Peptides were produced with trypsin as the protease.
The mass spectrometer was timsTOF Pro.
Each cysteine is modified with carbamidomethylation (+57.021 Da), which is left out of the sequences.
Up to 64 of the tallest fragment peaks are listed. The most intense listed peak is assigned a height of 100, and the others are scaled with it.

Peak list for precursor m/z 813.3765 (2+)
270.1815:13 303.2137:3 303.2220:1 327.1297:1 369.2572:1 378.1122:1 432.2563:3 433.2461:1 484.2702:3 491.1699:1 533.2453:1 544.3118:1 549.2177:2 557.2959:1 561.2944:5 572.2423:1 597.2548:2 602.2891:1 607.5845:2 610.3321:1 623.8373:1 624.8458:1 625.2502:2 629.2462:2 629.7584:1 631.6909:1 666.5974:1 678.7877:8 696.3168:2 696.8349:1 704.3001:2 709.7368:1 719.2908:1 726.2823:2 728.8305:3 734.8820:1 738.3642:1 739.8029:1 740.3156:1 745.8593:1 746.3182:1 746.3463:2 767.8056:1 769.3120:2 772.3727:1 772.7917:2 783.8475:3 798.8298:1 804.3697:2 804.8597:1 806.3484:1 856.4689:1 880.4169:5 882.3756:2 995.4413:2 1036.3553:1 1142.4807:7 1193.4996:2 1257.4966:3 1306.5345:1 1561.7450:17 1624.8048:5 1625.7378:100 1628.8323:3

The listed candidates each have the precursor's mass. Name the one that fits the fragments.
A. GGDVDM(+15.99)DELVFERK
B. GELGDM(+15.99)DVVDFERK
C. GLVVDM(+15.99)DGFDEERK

C, peptide GLVVDM(+15.99)DGFDEERK. Compare the matched b and y ions: 3 for A, 3 for B and 13 for C.

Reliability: 0.99
Identified fragments:
y2 303.2137
y3 432.2563
y4 561.2944
y7 880.4169
y8 995.4413
y9 1142.4807
y10 1257.4966
y10^2 629.2462
y11^2 678.7877
b3 270.1815
b5 484.2702
b7 746.3463
b13^2 740.3156
y10-CH4SO 1193.4996
y10-CH4SO^2 597.2548
parent-H2O^2 804.3697
parent-NH3^2 804.8597
parent 1625.7378